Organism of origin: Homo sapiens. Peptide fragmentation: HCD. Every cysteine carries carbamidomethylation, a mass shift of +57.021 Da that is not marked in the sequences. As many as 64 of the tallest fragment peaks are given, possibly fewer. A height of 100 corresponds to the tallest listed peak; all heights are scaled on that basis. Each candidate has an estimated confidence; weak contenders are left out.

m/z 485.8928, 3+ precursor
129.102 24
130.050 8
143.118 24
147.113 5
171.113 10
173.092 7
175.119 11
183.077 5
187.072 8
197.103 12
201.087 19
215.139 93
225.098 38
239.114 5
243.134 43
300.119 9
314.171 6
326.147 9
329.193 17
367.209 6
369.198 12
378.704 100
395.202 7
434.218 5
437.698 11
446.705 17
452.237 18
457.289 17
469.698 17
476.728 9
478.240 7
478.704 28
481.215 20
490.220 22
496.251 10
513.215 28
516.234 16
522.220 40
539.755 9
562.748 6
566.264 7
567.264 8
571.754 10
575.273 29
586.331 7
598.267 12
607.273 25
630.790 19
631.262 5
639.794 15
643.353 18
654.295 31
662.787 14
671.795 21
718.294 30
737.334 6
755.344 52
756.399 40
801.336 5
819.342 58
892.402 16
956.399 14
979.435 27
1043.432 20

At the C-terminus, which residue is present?
That is glycine (G).

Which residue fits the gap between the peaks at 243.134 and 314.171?
The step is 71.037; alanine (A) has residue mass 71.037 and matches it.

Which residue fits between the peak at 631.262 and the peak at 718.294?
Here the gap is 87.032, a match for serine (S) with its residue mass of 87.032.

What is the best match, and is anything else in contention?
LEAVSHTSDM[+15.9949]HRG - secure, 99%

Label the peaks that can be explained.
internal AV-CO at 143.12; internal AV at 171.11; internal EA-CO at 173.09; internal EA-H2O at 183.08; internal SH-CO at 197.10; internal EA at 201.09; a2 at 215.14; internal SH at 225.10; internal HT at 239.11; b2 at 243.13; b3 at 314.17; internal SHT at 326.15; y3 at 369.20; internal AVSH at 395.20; y8-CH4SO++ at 446.71; y4-CH4SO at 452.24; y8-H2O++ at 469.70; y8++ at 478.70; y9-CH4SO++ at 490.22; y9-H2O++ at 513.22; y4 at 516.23; y9++ at 522.22; y10-CH4SO++ at 539.76; y10-H2O++ at 562.75; y5-CH4SO at 567.26; y10++ at 571.75; y11-CH4SO++ at 575.27; y11-H2O++ at 598.27; y11++ at 607.27; y5 at 631.26; y12-CH4SO++ at 639.79; y6-CH4SO at 654.30; y12-H2O++ at 662.79; y12++ at 671.80; y6 at 718.29; y7-CH4SO at 755.34; y7-H2O at 801.34; y7 at 819.34; y8-CH4SO at 892.40; y8 at 956.40; y9-CH4SO at 979.44; y9 at 1043.43

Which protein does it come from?
Adenylyl cyclase-associated protein 1 (CAP1, Q01518), residues 18 to 30.

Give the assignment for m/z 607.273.
m/z 607.273 = y11++; the last 11 residues (AVSHTSDMHRG), charge 2+.

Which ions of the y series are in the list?
y3, y4, y5, y6, y7, y8, y9, y10, y11 and y12.